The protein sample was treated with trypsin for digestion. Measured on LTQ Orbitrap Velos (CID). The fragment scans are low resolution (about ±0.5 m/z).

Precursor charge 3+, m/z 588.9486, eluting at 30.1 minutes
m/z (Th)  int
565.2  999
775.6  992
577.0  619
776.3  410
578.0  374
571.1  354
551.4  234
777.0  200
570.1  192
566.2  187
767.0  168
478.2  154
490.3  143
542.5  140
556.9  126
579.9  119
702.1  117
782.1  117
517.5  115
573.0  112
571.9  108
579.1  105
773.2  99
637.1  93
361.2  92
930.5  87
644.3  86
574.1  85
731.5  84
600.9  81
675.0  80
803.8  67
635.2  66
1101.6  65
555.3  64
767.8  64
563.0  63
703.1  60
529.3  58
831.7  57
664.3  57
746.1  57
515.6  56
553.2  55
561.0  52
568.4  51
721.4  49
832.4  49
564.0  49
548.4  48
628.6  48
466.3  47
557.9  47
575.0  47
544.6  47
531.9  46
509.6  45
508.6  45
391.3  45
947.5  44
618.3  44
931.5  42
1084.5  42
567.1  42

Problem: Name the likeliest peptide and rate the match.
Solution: DSTIRVEENGVSSESR (prob. 0.99)

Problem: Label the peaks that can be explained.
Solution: 391.3 (y(3)), 478.2 (y(4)), 565.2 (y(5)), 664.3 (y(6)), 721.4 (y(7)), 361.2 (y(7)^2), 675.0 (y(12)^2), 731.5 (y(13)^2), 782.1 (y(14)^2), 930.5 (b(8)), 1101.6 (b(10)), 551.4 (b(10)^2), 600.9 (b(11)^2), 555.3 (b(5)-18), 542.5 (b(10)-18^2), 644.3 (b(12)^2 or a(6)), 566.2 (y(5) iso1), 931.5 (b(8) iso1)

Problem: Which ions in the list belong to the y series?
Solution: y3, y4, y5, y6, y7, y12, y13 and y14.

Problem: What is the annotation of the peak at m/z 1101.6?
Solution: Ion b(10) is the peak at m/z 1101.6: the first 10 residues (DSTIRVEENG), charge 1+.